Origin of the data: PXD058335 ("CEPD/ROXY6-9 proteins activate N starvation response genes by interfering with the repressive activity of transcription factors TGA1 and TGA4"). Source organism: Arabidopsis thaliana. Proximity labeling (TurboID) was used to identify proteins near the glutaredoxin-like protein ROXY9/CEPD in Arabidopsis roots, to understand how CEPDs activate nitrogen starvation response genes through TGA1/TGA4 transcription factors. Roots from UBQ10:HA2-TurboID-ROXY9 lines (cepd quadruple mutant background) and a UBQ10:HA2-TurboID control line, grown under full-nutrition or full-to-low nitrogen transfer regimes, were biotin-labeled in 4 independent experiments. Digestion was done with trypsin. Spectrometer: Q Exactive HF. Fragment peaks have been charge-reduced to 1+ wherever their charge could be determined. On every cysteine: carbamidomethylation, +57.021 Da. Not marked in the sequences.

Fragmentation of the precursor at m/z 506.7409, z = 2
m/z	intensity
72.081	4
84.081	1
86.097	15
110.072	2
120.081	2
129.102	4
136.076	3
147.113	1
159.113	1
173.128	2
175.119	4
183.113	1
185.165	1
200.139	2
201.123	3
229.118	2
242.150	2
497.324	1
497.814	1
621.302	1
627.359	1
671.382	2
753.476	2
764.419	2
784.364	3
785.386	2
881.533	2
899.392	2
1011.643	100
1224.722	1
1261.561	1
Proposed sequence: LDYCSNLK 0.99
Elemental formula: C43H69N11O15S; Calculated mass: 1011.4695 Da; Bond coverage: 4 of 7; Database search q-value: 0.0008
Labelled peaks:
72.081	4	?
84.081	1	K-NH3 immonium
86.097	15	L/I immonium
110.072	2	?
120.081	2	?
129.102	4	y1-H2O
136.076	3	Y immonium
147.113	1	y1
159.113	1	?
173.128	2	?
175.119	4	?
183.113	1	?
185.165	1	?
200.139	2	?
201.123	3	a2
229.118	2	b2
242.150	2	?
497.324	1	?
497.814	1	?
621.302	1	y5
627.359	1	?
671.382	2	?
753.476	2	?
764.419	2	?
784.364	3	y6
785.386	2	?
881.533	2	?
899.392	2	y7
1011.643	100	?
1224.722	1	?
1261.561	1	?